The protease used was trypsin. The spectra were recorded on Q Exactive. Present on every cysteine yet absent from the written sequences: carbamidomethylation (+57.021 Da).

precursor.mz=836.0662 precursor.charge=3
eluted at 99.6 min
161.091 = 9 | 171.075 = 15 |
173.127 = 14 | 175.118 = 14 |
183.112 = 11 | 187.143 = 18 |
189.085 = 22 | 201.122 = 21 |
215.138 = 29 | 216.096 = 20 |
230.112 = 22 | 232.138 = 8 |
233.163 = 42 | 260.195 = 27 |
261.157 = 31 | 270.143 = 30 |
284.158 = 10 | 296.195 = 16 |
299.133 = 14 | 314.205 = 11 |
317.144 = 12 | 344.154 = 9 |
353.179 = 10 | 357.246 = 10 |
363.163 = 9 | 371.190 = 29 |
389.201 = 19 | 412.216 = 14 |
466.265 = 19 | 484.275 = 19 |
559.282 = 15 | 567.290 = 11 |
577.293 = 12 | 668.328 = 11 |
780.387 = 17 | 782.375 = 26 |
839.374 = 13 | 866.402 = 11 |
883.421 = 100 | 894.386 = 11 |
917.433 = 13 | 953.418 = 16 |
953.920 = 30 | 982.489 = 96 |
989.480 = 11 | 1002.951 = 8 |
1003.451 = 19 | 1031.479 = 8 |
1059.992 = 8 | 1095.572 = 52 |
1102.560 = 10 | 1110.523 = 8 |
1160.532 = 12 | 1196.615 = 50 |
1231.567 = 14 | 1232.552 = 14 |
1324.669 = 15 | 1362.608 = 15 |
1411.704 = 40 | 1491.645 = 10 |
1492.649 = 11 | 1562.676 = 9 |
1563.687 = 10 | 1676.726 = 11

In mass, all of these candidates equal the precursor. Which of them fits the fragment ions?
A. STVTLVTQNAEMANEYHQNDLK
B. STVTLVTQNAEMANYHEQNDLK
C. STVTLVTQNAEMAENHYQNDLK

C

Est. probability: 0.99
Peak identities:
  953.920 y_16 2+ M+1
  270.143 b_3-H2O
  371.190 b_4-H2O
  260.195 y_2
  189.085 b_2
  389.201 b_4
  484.275 b_5-H2O
  780.387 y_6
  953.418 y_16 2+
  296.195 internal VTL-H2O
  171.075 b_2-H2O
  1362.608 y_11
  1231.567 y_10
  917.433 y_7
  1160.532 y_9
  314.205 internal VTL
  894.386 y_15-NH3 2+
  1676.726 y_14
  1492.649 y_12 M+1
  1491.645 y_12
  1563.687 y_13 M+1
  161.091 a_2
  344.154 internal TQN
  1562.676 y_13
  1031.479 y_8
  1002.951 y_17 2+